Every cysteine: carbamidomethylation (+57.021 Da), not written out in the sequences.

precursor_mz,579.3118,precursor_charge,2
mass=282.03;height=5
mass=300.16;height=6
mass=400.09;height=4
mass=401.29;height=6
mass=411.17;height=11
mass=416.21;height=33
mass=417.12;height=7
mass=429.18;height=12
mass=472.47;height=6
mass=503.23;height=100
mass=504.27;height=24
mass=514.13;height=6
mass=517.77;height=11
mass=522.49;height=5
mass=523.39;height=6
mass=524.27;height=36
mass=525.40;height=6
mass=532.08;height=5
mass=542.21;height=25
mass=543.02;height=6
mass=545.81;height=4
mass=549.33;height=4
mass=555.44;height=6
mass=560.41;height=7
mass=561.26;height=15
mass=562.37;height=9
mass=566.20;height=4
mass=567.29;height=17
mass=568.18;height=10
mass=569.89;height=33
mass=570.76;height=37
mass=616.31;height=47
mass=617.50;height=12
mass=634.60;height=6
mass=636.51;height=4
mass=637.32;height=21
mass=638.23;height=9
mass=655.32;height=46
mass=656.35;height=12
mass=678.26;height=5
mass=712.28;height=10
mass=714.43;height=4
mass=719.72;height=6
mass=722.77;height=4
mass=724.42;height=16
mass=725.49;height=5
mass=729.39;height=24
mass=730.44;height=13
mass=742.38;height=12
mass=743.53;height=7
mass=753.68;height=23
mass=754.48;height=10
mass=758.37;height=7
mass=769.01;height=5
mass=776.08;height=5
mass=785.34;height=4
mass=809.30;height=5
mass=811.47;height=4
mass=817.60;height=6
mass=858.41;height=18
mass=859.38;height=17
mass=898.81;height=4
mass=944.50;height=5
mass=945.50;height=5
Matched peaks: 503.23: y5; 616.31: y6; 655.32: b6; 570.76: precursor-H2O++; 524.27: b5-H2O; 416.21: y4; 542.21: b5; 504.27: y5 iso1; 729.39: y7; 637.32: b6-H2O; 858.41: y8; 724.42: b7-H2O; 730.44: y7 iso1; 617.50: y6 iso1; 429.18: b4; 742.38: b7; 656.35: b6 iso1; 411.17: b4-H2O; 638.23: b6-H2O iso1; 743.53: b7 iso1; 417.12: y4 iso1; 300.16: b3; 543.02: b5 iso1; 525.40: b5-H2O iso1; 725.49: b7-H2O iso1; 282.03: b3-H2O; 811.47: a8
Likeliest peptide: EGIELISPSGR
Match confidence: 99%
Close rivals: none found
Elemental formula: C49H84N14O18
Monoisotopic mass: 1156.6088 Da
Precursor error: +0.2 ppm
Explained intensity: 65%
Backbone bonds with an ion: 5 of 10
Taxon: Ceratopteris richardii
Precursor neutral mass: 1156.609 Da
Order not shown by the fragments: E1-I3, P8-R11

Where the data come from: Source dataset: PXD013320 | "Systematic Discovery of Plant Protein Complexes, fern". The sample originates from Ceratopteris richardii. Protein cleavage by trypsin. The peptides were measured on Orbitrap Fusion. Fragment m/z values are accurate only to about 0.5.